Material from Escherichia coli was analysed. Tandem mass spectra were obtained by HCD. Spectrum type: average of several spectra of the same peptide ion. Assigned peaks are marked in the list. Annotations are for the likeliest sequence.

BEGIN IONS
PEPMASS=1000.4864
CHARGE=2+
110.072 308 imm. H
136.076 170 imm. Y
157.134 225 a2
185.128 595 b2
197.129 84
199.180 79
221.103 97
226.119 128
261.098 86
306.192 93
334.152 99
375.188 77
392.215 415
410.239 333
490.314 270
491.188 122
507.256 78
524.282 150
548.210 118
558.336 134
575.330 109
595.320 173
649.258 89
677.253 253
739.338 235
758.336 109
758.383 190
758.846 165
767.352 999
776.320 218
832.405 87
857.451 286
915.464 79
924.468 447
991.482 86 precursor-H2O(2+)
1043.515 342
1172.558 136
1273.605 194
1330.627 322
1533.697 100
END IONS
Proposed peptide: ALLM(cam)HGTEGEVYANPQR(cam)
ID confidence: tentative
Not ruled out: ALLMH(cam)GTEGEVYANPQR(cam), doubtful
Positional isomers that this scan does not fully resolve.